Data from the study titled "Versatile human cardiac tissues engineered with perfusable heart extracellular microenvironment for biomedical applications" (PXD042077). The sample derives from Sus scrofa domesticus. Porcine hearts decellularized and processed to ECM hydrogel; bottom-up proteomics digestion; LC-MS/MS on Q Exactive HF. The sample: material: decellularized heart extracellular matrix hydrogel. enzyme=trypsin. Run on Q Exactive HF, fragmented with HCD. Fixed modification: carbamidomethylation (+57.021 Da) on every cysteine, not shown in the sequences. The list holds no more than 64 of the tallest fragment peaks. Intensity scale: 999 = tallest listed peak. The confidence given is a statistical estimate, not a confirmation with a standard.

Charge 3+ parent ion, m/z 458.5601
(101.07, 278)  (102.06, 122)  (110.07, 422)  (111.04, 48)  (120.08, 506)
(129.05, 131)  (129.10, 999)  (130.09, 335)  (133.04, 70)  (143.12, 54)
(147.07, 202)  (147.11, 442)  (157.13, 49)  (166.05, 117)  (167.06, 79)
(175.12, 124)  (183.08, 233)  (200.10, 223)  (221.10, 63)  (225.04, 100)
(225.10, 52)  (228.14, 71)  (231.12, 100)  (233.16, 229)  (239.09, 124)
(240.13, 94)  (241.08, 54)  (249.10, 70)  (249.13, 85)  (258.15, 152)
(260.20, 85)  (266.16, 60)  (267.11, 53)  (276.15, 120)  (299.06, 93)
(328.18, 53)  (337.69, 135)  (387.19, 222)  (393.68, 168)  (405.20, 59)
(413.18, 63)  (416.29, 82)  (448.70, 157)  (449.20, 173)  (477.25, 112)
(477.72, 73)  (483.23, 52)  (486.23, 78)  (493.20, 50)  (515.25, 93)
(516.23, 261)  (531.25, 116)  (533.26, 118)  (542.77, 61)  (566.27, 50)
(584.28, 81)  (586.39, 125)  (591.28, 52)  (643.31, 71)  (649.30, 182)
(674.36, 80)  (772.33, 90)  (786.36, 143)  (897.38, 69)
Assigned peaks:
147.11	y1 +K
477.25	y4 +ACV
649.30	y6 +GD
786.36	y7 +H
393.68	y7(2+)
200.10	b2 +AQ
129.10	y1-H2O
130.09	y1-NH3
897.38	y8-NH3
448.70	y8-H2O(2+)
449.20	y8-NH3(2+)
643.31	y11-NH3(2+)
183.08	b2-NH3
101.07	Q immonium
110.07	H immonium
120.08	F immonium
133.04	C(cam) immonium
Top candidate: AQFIQHGDACVK
ID confidence: probable, 90%
Also possible: nothing close
PTMs: only the fixed ones
Elemental formula: C59H92N18O18S
Monoisotopic mass: 1372.6558 Da
Mass error: +2.0 ppm
Intensity explained: 50%
Stretches of unproven order: A1-Q2, F3-Q5, G7-D8, A9-V11